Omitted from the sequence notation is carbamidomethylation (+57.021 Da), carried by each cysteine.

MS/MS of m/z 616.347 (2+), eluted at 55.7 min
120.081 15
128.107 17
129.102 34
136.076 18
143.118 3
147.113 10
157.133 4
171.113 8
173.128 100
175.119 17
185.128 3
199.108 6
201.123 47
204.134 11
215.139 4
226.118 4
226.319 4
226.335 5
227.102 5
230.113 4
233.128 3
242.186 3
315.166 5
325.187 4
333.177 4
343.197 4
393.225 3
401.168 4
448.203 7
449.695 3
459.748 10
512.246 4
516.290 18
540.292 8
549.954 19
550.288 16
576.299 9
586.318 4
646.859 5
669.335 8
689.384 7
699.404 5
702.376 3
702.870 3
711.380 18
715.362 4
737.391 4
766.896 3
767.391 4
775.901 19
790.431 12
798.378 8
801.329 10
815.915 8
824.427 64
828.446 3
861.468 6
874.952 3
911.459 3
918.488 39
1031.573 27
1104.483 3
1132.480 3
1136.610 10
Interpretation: SILGATLKDEGK - high, 99%
PTMs: none | Molecular formula: C53H94N14O19 | Calculated monoisotopic mass: 1230.6820 Da | Cleavages seen: 10 of 11 | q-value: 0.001 | Organism: Rattus norvegicus | Residues the ladder does not order: S1-I2
Matched peaks: 147.113: y1, 204.134: y2, 333.177: y3, 448.203: y4, 576.299: y5, 689.384: y6, 790.431: y7, 861.468: y8, 918.488: y9, 459.748: y9++, 1031.573: y10, 516.290: y10++, 201.123: b2, 129.102: y1-H2O, 315.166: y3-H2O, 173.128: a2, 143.118: int LG-CO, 171.113: int LG, 215.139: int TL, 230.113: int GAT, 242.186: int LK, 343.197: int LGAT

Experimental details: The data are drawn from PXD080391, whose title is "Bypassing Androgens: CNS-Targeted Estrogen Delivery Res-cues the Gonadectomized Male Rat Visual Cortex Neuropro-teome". Organism: Rattus norvegicus. The protease used was trypsin. Spectra from Orbitrap Exploris 480.